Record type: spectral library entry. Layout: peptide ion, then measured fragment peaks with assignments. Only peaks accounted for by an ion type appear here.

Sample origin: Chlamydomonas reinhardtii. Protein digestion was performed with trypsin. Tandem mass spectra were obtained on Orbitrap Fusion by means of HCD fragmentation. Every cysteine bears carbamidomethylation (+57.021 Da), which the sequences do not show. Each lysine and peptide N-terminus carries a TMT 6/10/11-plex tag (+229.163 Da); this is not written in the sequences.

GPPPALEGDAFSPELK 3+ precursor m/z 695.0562
120.080(26)[immonium F] 230.171(59)[tag ion] 358.231(26)[y(4)^2] 376.275(98)[y(1)] 489.360(33)[y(2)] 649.391(98)[b(5)] 715.455(100)[y(4)] 762.479(52)[b(6)] 802.480(61)[y(5)] 891.498(17)[b(7)]
949.549(22)[y(6)] 1134.583(20)[b(10)]
Reliability: very strong

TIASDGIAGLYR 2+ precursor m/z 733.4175
136.076(15)[immonium Y] 175.119(32)[y(1)] 230.171(51)[tag ion] 321.155(18)[y(2)-NH3] 331.217(32)[b(1)] 444.305(18)[b(2)] 508.287(7)[y(4)] 515.347(14)[b(3)] 602.366(7)[b(4)] 717.394(63)[b(5)]
724.411(34)[prec-H2O^2] 749.432(100)[y(7)] 774.420(31)[b(6)] 859.510(8)[a(7)] 864.456(9)[y(8)] 887.509(20)[b(7)] 951.490(27)[y(9)] 958.543(20)[b(8)] 1015.559(34)[b(9)] 1022.529(46)[y(10)]
1128.654(18)[b(10)] 1135.608(39)[y(11)]
Reliability: very strong

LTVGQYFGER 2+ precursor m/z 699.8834
120.081(43)[immonium F] 136.076(19)[immonium Y] 175.119(59)[y(1)] 230.171(95)[tag ion] 315.259(16)[a(1)] 343.254(33)[b(1)] 444.301(17)[b(2)] 690.883(100)[prec-H2O^2] 728.454(28)[b(5)] 856.392(23)[y(7)]
891.520(25)[b(6)] 955.467(16)[y(8)] 1038.584(14)[b(7)] 1056.509(51)[y(9)]
Reliability: very strong

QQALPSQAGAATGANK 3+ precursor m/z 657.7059
230.170(10)[tag ion] 295.140(9)[PSQ-H2O internal] 313.151(10)[PSQ internal] 376.276(11)[y(1)] 384.188(4)[PSQA internal] 441.208(6)[PSQAG internal] 486.288(6)[b(2)] 490.320(18)[y(2)] 512.248(4)[PSQAGA internal] 557.326(25)[b(3)]
561.357(13)[y(3)] 618.378(39)[y(4)] 670.410(100)[b(4)] 719.427(27)[y(5)] 772.455(4)[y(6)-H2O] 790.463(17)[y(6)] 854.496(9)[b(6)] 900.518(3)[y(8)-H2O] 918.523(10)[y(8)] 982.554(8)[b(7)]
989.555(4)[y(9)] 1053.592(4)[b(8)] 1110.619(4)[b(9)] 1181.654(4)[b(10)]
Reliability: very strong

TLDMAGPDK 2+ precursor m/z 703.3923
230.171(87)[tag ion] 303.223(8)[a(1)] 331.218(33)[b(1)] 376.277(100)[y(1)] 444.302(15)[b(2)] 491.301(14)[y(2)] 559.331(92)[b(3)] 588.358(32)[y(3)] 645.378(55)[y(4)] 672.365(9)[b(4)-H2O]
690.372(42)[b(4)] 694.388(32)[prec-H2O^2] 716.413(39)[y(5)] 761.407(41)[b(5)] 818.427(24)[b(6)] 847.455(76)[y(6)] 962.488(35)[y(7)] 1030.510(60)[b(8)] 1075.572(26)[y(8)]
Reliability: very strong